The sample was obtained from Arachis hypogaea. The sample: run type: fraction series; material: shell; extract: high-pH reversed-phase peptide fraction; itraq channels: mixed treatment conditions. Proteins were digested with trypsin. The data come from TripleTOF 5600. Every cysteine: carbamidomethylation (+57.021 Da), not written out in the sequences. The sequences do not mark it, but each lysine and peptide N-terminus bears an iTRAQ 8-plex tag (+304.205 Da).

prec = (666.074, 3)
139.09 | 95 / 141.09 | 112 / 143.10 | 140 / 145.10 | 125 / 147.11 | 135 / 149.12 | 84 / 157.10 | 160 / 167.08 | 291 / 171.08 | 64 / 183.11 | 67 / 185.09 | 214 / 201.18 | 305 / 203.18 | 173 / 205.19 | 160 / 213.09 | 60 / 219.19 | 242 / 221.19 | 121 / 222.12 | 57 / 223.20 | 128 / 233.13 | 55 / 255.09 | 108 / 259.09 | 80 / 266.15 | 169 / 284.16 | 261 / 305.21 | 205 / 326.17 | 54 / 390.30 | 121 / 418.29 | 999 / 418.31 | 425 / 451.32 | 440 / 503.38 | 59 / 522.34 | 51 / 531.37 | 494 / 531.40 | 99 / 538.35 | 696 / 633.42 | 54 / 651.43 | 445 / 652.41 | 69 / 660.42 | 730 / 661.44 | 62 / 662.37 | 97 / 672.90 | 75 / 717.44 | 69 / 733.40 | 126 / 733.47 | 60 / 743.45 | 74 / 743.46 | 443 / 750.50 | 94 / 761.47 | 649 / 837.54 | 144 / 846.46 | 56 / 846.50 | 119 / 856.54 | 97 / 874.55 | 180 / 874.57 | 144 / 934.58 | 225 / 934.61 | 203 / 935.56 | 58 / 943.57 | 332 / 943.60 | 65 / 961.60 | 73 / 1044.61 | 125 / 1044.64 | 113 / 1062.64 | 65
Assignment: LIETLSTPSVLSK
Chance of being right: 0.99
Alternative assignments: none close
Modified residues: only the fixed ones
Intensity explained: 65%
Cleavages seen: 12 of 12
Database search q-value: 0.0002
Residues the ladder does not order: none
Peak identities:
m/z 418.29: b1
m/z 660.42: b3
m/z 538.35: y2
m/z 761.47: b4
m/z 531.37: b2
m/z 651.43: y3
m/z 743.46: b4-H2O
m/z 451.32: y1
m/z 943.57: b6-H2O
m/z 167.08: int(PS-H2O)
m/z 284.16: int(PSV)
m/z 934.58: y6
m/z 185.09: int(PS)
m/z 305.21: cleaved tag
m/z 874.55: b5
m/z 266.15: int(PSV-H2O)
m/z 157.10: int(PS-CO)
m/z 837.54: y5
m/z 1044.61: b7-H2O
m/z 390.30: a1
m/z 856.54: b5-H2O
m/z 750.50: y4
m/z 961.60: b6
m/z 1062.64: b7
m/z 733.47: y4-NH3
m/z 503.38: a2
m/z 633.42: y3-H2O